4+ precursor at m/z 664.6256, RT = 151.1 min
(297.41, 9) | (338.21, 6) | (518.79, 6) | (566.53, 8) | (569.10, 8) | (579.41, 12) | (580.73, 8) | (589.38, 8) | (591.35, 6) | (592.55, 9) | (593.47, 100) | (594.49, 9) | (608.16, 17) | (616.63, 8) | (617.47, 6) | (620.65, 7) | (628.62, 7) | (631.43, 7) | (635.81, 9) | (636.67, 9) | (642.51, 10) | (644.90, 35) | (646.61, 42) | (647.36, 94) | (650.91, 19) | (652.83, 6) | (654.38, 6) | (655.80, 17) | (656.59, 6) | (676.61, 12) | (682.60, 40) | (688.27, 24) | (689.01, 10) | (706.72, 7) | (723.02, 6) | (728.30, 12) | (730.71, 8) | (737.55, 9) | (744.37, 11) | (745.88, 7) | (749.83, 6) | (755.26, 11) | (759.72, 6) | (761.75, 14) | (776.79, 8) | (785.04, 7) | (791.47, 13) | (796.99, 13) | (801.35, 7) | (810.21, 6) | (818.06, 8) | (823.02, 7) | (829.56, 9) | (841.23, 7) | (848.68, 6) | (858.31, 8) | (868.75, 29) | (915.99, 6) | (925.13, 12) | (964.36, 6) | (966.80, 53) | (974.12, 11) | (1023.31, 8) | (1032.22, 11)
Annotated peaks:
297.41,y5^2
593.47,y5
594.49,y5 13C
688.27,b6
761.75,b14^2
858.31,b8
868.75,b16^2
925.13,b17^2
1032.22,b19^2
Suggested sequence: C(cam)DVIAEGIVEAVK(+8)EVDLTLPLVVR(+10) - 99%
Modifications: carbamidomethylation on C1, a heavy SILAC label on K13 and a heavy SILAC label on R24; Molecular formula: C105[13C]12H201N23[15N]6O37S; Calculated monoisotopic mass: 2654.4684 Da; Precursor error: +1.9 ppm; Explained intensity: 24%; Bond coverage: 6 of 23; From protein: Succinate--CoA ligase [ADP-forming] subunit beta (sucC, A6QGE5); Protein positions: 325-348; Species: Staphylococcus aureus

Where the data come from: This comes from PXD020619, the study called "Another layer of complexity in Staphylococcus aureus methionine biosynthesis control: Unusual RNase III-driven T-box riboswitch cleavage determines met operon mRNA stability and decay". Taxonomy: Staphylococcus aureus subsp. aureus str. Newman. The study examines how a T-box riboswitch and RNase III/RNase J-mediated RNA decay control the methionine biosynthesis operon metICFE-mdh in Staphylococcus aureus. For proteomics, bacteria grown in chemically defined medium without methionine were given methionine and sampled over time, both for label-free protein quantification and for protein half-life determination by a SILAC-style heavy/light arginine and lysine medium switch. Protein digestion was performed with trypsin. Dissociation method: CID. Fragment m/z values are accurate only to about 0.5.